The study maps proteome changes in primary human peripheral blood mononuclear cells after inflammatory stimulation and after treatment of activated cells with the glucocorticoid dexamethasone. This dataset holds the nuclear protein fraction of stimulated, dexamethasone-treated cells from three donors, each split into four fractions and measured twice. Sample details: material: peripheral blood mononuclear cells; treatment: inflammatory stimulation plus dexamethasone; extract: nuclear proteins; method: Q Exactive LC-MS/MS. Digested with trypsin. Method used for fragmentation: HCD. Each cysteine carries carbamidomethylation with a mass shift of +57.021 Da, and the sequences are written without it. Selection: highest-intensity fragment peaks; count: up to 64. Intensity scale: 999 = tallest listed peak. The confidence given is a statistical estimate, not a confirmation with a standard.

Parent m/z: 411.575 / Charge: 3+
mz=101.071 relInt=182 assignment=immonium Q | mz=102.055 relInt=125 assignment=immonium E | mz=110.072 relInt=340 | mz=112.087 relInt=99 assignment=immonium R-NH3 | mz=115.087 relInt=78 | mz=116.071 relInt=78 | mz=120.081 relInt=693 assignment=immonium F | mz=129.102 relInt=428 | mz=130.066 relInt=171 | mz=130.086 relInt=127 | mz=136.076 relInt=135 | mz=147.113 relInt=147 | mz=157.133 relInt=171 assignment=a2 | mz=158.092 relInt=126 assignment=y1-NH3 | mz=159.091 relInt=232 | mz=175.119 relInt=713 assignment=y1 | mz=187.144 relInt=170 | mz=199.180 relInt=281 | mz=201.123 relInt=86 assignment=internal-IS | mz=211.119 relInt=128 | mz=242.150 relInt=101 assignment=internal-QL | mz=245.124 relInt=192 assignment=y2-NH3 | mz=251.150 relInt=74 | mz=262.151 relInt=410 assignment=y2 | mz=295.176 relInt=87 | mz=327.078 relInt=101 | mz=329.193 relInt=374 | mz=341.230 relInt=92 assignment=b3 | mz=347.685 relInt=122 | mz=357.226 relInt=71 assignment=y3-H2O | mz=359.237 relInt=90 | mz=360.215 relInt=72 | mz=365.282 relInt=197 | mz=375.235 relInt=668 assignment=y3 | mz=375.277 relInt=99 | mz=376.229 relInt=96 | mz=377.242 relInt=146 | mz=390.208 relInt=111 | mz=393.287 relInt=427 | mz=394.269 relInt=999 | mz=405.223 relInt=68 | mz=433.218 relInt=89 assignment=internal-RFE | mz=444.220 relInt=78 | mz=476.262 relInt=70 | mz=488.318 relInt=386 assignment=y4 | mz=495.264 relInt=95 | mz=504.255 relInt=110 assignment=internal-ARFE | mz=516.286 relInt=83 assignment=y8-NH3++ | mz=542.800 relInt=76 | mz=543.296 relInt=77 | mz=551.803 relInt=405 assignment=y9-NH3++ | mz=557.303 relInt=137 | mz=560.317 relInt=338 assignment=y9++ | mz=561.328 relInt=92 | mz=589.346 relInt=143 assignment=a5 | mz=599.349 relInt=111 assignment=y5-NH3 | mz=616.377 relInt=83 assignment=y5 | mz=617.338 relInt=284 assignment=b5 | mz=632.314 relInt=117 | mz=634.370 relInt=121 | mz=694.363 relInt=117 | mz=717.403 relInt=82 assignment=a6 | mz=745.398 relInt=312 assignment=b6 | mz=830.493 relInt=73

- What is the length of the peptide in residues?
  Residues: 10.

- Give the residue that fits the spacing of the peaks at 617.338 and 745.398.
  Observed difference: 128.060. Matching residue: glutamine (Q). Residue mass: 128.059.

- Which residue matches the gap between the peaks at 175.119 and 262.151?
  Measured gap 87.032 versus residue mass 87.032: a match to serine (S).

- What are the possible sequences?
  LARFEQLISR
Certainty: confident

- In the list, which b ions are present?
  b3, b5 and b6.

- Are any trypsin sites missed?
  1; cleavage was missed after R3.

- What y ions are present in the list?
  y1, y2, y3, y4, y5 and y9.

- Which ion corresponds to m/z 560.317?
  m/z 560.317 = y9++; the last 9 residues (ARFEQLISR), charge 2+.